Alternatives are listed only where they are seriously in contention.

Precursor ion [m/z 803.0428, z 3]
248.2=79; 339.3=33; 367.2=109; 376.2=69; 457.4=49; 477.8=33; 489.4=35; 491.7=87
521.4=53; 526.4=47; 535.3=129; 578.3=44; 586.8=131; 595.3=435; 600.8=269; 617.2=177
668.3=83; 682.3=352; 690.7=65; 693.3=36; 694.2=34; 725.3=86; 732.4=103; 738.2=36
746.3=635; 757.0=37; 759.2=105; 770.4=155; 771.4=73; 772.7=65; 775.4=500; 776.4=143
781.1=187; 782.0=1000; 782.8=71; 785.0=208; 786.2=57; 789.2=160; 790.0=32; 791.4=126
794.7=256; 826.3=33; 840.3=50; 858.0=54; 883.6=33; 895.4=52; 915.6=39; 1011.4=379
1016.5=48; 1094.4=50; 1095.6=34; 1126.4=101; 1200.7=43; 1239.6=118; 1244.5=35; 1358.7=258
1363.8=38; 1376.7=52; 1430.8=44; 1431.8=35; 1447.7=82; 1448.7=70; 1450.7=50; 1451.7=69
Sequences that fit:
* (tmt)-FTNSESPTSYSHM(ox)DSDK(tmt) [0.90]
Modified residues: a TMT 6/10/11-plex tag on the N-terminus, oxidation on M13 and a TMT 6/10/11-plex tag on K17
Elemental formula: C96[13C]8H157N23[15N]2O38S
Calculated mass: 2406.1051 Da
Mass error: +0.6 ppm
Bonds covered: 6 of 16
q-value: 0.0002
Organism: Mus musculus
Order not fixed by the main ion series: F1-S6, P7-S11, S15-D16
Fragment matches: 376.2 -> y1; 578.3 -> y3; 693.3 -> y4; 840.3 -> y5; 489.4 -> y6 2+; 757.0 -> y11 2+; 895.4 -> b6; 1430.8 -> b11; 858.0 -> b13 2+; 915.6 -> b14 2+; 775.4 -> b12-H2O 2+; 791.4 -> b5-NH3 or y12-H2O 2+; 1431.8 -> b11 isotope

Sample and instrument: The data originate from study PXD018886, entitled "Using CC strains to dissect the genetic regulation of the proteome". The sample was taken from Mus musculus. Experimental condition: material: liver; strain: Collaborative Cross inbred strains (mixed); mixed: 10 Collaborative Cross mice of both sexes plus pooled reference channel. Peptides were generated by digestion with trypsin. Instrument = Orbitrap Fusion Lumos; fragmentation = CID. Fragment tolerance: 0.5 m/z.